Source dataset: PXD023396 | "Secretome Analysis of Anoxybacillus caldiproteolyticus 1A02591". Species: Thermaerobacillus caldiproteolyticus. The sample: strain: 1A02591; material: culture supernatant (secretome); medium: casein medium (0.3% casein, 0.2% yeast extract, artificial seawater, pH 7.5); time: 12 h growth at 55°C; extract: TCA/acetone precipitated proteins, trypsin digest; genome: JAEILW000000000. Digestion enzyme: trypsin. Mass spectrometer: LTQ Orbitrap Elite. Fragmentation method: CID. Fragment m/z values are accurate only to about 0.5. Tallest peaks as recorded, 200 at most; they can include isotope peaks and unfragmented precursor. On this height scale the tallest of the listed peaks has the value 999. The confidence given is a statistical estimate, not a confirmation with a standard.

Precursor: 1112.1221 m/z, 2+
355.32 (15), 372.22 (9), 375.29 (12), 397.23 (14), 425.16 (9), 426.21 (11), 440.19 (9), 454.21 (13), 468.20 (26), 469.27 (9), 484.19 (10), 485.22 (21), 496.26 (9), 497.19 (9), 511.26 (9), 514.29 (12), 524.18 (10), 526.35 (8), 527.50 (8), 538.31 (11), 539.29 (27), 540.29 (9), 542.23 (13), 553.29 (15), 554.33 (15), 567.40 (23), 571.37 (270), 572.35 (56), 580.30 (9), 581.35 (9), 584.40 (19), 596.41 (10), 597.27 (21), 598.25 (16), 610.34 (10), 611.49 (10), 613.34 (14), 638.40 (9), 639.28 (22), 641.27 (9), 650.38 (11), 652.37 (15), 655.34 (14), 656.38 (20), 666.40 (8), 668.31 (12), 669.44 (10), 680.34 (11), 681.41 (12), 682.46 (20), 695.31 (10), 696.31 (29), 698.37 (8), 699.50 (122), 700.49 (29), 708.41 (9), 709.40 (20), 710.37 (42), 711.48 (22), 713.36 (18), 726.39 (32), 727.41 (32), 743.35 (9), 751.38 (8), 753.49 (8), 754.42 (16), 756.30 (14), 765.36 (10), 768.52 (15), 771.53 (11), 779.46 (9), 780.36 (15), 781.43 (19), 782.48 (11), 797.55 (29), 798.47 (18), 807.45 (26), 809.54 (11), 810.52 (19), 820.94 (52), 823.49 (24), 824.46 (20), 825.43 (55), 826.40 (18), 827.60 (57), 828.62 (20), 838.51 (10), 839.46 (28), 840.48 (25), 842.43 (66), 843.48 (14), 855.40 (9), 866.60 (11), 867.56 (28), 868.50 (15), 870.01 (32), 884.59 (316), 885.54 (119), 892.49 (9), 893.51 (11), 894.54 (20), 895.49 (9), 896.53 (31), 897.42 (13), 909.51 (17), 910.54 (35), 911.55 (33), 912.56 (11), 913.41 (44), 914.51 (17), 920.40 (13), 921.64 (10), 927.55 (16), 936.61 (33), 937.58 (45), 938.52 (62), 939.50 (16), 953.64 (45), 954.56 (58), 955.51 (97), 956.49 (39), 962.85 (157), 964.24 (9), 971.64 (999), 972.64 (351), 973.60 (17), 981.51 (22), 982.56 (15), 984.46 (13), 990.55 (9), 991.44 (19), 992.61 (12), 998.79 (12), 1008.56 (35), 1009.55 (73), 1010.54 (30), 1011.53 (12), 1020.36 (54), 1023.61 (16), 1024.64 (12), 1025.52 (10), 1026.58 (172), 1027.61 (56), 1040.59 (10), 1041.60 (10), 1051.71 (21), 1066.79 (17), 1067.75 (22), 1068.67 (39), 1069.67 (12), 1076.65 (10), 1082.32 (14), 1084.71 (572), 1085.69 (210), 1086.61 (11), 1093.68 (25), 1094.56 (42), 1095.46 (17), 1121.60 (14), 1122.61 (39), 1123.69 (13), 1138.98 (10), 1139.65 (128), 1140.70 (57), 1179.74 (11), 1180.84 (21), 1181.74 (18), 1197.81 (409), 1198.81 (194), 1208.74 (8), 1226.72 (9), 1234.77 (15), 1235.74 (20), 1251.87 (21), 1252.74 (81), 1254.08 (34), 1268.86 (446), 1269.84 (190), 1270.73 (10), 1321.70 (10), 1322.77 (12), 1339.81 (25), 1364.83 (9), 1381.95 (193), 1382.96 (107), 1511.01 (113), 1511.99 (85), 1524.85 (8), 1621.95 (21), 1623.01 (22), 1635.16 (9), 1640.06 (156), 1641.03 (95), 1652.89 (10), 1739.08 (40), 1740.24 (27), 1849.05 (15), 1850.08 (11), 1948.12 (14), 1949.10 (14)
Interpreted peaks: 571.37 y5 | 699.50 y6 | 827.60 y7 | 884.59 y8 | 971.64 y9 | 1084.71 y10 | 1197.81 y11 | 1268.86 y12 | 1381.95 y13 | 1511.01 y14 | 1640.06 y15 | 1739.08 y16 | 962.85 y18^2 | 485.22 b5 | 842.43 b8 | 955.51 b9 | 1026.58 b10 | 1139.65 b11 | 1252.74 b12 | 1339.81 b13 | 867.56 y8-NH3 | 954.56 y9-NH3 | 1180.84 y11-NH3 | 1251.87 y12-NH3 | 1621.95 y15-H2O | 468.20 b5-NH3 | 567.40 b6-NH3 | 696.31 b7-NH3 | 825.43 b8-NH3 | 937.58 b9-H2O | 938.52 b9-NH3 | 1008.56 b10-H2O | 1009.55 b10-NH3 | 1122.61 b11-NH3 | 469.27 b5-NH3 13C | 572.35 y5 13C | 700.49 y6 13C | 826.40 b8-NH3 13C | 828.62 y7 13C | 843.48 b8 13C | 868.50 y8-NH3 13C | 885.54 y8 13C | 939.50 b9-NH3 13C | 956.49 b9 13C | 972.64 y9 13C | 1010.54 b10-NH3 13C | 1027.61 b10 13C | 1085.69 y10 13C | 1123.69 b11-NH3 13C | 1140.70 b11 13C | 1181.74 y11-NH3 13C | 1198.81 y11 13C | 1269.84 y12 13C | 1382.96 y13 13C | 1511.99 y14 13C | 1641.03 y15 13C | 1740.24 y16 13C
Sequence: ALDNAVEELALISGQKPVVTR, probability 99%
Elemental formula: C97H167N27O32 | Calculated monoisotopic mass: 2222.2270 Da | Precursor mass error: +1.2 ppm | Intensity explained: 74% | Bonds covered: 13 of 20 | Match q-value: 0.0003 | Protein match: Large ribosomal subunit protein uL5 (rplE, A0A7V9ZA93) | Neutral mass: 2222.230 Da | Order not shown by the fragments: A1-D3, N4-A5, P17-R21